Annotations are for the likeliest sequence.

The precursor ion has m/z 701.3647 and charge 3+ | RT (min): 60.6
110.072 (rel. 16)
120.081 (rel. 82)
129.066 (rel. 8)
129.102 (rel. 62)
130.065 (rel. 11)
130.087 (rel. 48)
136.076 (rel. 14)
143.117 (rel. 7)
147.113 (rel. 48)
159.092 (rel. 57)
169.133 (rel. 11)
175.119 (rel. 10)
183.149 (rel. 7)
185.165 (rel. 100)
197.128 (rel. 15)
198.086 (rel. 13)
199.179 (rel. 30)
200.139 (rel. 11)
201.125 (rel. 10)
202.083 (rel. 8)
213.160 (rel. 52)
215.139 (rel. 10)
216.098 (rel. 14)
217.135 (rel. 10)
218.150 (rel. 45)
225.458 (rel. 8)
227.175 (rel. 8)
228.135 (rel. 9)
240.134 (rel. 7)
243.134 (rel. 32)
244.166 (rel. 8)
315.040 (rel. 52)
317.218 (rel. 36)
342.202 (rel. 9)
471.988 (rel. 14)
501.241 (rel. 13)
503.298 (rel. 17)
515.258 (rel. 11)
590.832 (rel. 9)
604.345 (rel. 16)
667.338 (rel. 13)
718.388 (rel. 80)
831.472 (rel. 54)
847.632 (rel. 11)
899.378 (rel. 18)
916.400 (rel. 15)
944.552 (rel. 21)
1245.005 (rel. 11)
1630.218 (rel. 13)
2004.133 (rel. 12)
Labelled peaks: y1 +K at 147.113; y2 +A at 218.150; y3 +V at 317.218; y4 +W at 503.298; y5 +T at 604.345; y6 +N at 718.388; y7 +I at 831.472; y8 +L at 944.552; b2 +VL at 213.160; b9 at 916.400; y1-H2O at 129.102; y1-NH3 at 130.087; y2-H2O at 200.139; y2-NH3 at 201.125; b9-NH3 at 899.378; a2 at 185.165; int(NT-H2O) at 198.086; int(LI-CO) at 199.179; int(SN) at 202.083; int(LE-CO) at 215.139; int(NT) at 216.098; int(LI) at 227.175; int(IN) at 228.135; int(LE) at 243.134; int(INTW) at 515.258; immonium W at 159.092
Putative IDs:
1. VLSNNSDAN(deam)LELINTWVAK (prob. 0.35)
2. VLSN(deam)NSDANLELINTWVAK (prob. 0.35)
3. VLSNN(deam)SDANLELINTWVAK (prob. 0.30)
Protein: Plasma protease C1 inhibitor (SERPING1, P05155); Observed mass: 2101.072 Da

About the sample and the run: Source species: Homo sapiens. The protease here was trypsin. Frag. method: HCD.